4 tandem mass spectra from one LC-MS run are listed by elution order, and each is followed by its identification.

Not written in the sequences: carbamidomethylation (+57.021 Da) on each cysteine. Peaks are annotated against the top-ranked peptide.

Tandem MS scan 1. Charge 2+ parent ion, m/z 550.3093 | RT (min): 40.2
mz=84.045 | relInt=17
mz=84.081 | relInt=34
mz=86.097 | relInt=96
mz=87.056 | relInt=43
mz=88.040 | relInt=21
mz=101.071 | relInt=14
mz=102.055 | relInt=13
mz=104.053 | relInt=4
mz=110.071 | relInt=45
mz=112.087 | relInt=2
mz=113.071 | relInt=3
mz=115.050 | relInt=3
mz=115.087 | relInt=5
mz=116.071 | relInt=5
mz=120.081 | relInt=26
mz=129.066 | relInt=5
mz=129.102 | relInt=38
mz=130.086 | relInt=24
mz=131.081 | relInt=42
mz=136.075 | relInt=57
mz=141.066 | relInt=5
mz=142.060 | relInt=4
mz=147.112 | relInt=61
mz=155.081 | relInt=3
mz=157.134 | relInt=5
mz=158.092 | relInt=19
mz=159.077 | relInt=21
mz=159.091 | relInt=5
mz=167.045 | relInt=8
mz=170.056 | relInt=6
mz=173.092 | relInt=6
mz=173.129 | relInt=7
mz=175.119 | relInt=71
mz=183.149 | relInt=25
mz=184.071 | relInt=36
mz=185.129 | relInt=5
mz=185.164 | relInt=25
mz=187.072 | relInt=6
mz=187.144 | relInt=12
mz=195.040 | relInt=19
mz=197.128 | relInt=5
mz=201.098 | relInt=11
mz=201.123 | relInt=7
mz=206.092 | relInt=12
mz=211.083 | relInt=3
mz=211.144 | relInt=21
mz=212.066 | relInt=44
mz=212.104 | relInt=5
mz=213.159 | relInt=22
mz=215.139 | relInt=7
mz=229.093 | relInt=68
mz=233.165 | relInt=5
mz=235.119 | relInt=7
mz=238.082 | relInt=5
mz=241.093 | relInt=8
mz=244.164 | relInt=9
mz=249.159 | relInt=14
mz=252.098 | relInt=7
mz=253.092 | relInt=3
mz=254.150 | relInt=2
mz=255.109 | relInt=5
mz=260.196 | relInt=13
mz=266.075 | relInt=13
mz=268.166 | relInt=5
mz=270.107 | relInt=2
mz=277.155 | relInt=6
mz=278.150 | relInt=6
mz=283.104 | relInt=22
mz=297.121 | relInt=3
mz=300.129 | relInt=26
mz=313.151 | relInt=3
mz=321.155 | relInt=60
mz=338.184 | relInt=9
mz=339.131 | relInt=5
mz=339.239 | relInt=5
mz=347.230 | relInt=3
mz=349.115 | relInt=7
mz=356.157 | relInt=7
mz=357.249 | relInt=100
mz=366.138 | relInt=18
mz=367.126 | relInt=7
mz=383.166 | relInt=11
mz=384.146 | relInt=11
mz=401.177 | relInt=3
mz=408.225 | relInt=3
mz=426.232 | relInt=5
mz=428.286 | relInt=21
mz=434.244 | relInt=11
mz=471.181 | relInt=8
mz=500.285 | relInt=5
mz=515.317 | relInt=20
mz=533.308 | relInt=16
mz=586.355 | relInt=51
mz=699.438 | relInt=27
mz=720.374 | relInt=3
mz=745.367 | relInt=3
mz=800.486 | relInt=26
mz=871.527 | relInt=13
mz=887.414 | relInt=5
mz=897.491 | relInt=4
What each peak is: Imm-K-NH3 (84.081); Imm-L/I (86.097); a1+ (87.056); y1-H2O+ (129.102); y1-NH3+ (130.086); internal-AS-CO (131.081); internal-AS-H2O (141.066); y1+ (147.112); internal-AT-H2O (155.081); internal-IA-CO (157.134); internal-AS (159.077); internal-AT (173.092); internal-PI-CO (183.149); internal-IA (185.129); internal-TI-CO (187.144); internal-TI-H2O (197.128); a2+ (201.098); b2-H2O+ (211.083); internal-PI (211.144); b2-NH3+ (212.066); internal-TI (215.139); b2+ (229.093); y5-H2O++ (249.159); y2+ (260.196); b3-NH3+ (283.104); b3+ (300.129); y3-H2O+ (339.239); y3+ (357.249); b4-H2O+ (383.166); b4-NH3+ (384.146); b4+ (401.177); y4+ (428.286); y5+ (515.317); y6+ (586.355); y7+ (699.438); y8+ (800.486); y9+ (871.527)
Top hit: NNATIASAPIK, probability 99%

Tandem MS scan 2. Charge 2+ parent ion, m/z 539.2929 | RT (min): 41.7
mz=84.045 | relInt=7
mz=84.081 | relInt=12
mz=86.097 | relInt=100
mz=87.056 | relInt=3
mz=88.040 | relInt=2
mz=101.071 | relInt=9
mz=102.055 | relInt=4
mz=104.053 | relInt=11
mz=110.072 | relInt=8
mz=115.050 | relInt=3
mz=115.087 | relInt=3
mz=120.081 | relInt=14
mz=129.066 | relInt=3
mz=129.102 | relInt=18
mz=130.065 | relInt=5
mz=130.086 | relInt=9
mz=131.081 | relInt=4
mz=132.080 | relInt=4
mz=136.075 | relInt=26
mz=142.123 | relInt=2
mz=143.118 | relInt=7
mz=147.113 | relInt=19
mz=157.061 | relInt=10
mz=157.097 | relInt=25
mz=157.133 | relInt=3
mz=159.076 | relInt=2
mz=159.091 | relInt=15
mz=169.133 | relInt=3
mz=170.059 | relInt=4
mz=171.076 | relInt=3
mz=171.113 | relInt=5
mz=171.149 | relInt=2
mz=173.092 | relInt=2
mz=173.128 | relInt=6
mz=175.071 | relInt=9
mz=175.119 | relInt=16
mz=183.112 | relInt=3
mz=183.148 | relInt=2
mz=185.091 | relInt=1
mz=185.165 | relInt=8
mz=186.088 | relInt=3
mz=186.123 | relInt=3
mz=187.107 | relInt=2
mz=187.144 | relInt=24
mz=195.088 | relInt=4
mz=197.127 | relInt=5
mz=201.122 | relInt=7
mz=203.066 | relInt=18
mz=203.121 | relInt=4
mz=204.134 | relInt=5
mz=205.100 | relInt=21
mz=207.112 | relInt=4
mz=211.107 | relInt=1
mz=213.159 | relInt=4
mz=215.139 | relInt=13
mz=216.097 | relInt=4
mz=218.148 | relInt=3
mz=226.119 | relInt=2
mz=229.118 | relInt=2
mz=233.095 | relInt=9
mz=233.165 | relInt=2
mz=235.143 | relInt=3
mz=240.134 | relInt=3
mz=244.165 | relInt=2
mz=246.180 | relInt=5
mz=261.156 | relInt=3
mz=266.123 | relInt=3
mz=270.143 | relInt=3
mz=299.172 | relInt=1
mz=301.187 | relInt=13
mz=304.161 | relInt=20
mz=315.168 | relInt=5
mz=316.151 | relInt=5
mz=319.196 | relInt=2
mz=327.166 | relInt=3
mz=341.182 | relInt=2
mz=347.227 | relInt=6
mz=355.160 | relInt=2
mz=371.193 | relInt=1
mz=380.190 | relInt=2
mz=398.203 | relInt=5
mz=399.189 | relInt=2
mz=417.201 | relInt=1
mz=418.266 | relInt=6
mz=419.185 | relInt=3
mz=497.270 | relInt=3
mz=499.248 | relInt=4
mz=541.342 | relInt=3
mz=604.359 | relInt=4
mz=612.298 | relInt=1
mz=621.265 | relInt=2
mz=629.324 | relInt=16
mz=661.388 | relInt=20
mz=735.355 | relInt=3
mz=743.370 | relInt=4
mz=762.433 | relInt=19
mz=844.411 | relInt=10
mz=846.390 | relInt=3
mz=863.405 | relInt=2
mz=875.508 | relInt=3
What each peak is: Imm-K-NH3 (84.081); Imm-L/I (86.097); Imm-D (88.040); y1-H2O+ (129.102); y1-NH3+ (130.086); y1+ (147.113); a2+ (175.071); b2+ (203.066); y2+ (246.180); internal-GSVA (315.168); b3+ (316.151); y3+ (347.227); b4-H2O+ (399.189); b4+ (417.201); y4+ (418.266); y6+ (604.359); y7+ (661.388); y8+ (762.433); y9+ (875.508)
Top hit: SDLTGSVATVK, probability 99%

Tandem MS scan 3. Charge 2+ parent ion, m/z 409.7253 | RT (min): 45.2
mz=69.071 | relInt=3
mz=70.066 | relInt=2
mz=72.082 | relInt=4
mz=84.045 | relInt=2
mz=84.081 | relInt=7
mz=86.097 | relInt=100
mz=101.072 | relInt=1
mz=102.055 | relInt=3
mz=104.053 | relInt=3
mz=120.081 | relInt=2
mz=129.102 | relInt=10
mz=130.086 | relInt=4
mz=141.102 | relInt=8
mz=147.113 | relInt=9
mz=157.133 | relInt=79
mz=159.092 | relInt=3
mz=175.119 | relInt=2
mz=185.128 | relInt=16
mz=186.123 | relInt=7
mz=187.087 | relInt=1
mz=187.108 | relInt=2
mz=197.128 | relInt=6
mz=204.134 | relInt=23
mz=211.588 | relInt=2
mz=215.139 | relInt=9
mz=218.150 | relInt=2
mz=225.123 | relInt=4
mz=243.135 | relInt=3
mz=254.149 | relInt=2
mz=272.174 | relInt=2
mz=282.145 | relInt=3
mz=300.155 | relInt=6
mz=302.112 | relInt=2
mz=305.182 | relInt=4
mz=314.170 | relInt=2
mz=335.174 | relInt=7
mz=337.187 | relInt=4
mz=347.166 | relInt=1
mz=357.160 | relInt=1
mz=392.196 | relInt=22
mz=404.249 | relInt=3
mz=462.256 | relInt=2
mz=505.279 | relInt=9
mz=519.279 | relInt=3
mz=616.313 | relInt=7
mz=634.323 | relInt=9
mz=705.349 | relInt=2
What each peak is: Imm-E-H2O (84.045); Imm-K-NH3 (84.081); Imm-L/I (86.097); Imm-E (102.055); Imm-M (104.053); y1-H2O+ (129.102); y1-NH3+ (130.086); y1+ (147.113); a2+ (157.133); b2+ (185.128); y2-H2O+ (186.123); y2-NH3+ (187.108); y2+ (204.134); internal-IE-CO (215.139); internal-IE-H2O (225.123); internal-IE (243.135); internal-EIG-H2O (282.145); internal-EIG (300.155); b3+ (314.170); y3+ (335.174); y4+ (392.196); y5+ (505.279); y6-H2O+ (616.313); y6+ (634.323)
Top hit: AIEIGMGK, probability 99%

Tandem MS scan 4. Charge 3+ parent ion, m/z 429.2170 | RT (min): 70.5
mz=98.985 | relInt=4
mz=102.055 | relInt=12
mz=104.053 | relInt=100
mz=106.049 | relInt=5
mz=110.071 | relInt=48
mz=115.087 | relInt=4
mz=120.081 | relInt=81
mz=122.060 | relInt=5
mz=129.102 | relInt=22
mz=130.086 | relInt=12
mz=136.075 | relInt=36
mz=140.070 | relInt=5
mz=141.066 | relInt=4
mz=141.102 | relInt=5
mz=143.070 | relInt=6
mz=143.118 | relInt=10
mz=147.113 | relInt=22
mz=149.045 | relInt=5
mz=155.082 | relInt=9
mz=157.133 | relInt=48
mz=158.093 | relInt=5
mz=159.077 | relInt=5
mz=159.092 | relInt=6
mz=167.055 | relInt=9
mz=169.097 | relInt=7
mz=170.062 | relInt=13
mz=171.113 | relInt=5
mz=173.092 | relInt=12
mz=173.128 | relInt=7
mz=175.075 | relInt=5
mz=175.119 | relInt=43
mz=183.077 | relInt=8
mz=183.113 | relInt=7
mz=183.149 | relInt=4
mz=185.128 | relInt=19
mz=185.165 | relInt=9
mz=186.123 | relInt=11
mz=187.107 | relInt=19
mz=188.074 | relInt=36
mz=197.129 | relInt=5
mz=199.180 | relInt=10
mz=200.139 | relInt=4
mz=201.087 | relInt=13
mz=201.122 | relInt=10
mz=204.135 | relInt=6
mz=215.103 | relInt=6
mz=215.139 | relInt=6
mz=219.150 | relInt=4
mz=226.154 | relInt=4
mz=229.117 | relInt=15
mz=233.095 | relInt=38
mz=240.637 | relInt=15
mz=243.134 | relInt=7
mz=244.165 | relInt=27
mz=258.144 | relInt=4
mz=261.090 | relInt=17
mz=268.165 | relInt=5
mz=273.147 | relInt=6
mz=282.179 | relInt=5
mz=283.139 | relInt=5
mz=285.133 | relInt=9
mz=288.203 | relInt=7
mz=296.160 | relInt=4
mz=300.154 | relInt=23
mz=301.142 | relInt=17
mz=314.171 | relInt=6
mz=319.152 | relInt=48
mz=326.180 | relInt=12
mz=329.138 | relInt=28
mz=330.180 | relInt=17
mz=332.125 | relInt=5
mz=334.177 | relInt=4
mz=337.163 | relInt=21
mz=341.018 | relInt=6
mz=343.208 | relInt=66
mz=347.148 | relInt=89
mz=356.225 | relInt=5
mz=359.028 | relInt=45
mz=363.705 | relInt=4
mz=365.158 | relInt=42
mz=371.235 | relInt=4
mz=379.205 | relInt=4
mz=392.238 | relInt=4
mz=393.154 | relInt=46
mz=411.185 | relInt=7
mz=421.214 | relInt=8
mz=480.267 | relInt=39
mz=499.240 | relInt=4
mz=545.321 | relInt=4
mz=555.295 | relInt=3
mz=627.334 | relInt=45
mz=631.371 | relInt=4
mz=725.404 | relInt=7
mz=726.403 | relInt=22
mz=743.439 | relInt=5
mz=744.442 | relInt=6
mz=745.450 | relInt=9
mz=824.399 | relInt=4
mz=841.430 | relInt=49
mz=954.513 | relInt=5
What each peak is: Imm-E (102.055); Imm-M (104.053); Imm-H (110.071); Imm-F (120.081); y1-NH3+ (158.093); y1+ (175.119); a2+ (233.095); y4++ (240.637); b2+ (261.090); internal-AID (300.154); y5++ (314.171); y3-NH3+ (326.180); b3+ (332.125); y3+ (343.208); y6++ (363.705); y7++ (421.214); y4+ (480.267); y5+ (627.334); y6+ (726.403); y7-NH3+ (824.399); y7+ (841.430); y8+ (954.513)
Top hit: MEAIDVFHPAR, probability 99%

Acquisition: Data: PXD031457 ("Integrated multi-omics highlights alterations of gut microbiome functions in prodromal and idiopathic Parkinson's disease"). Multi-omics study (metagenomics, metatranscriptomics, metabolomics and metaproteomics) of fecal microbiomes from people with Parkinson's disease, people with idiopathic REM sleep behaviour disorder (a prodrome of Parkinson's disease) and healthy controls. These runs are label-free metaproteomics of stool samples, aimed at functional differences of the gut microbiome between the groups. Fecal proteins reduced (DTT), alkylated (iodoacetamide), SP3 bead clean-up, trypsin digestion, two peptide elution fractions; nanoLC on Acclaim PepMap C18 coupled via TriVersa NanoMate to Q Exactive HF, full MS 350-1550 m/z at 120,000 resolution, label-free. Sample details: organism: human gut metagenome; material: feces. The protease here was trypsin. The spectra were recorded on Q Exactive HF.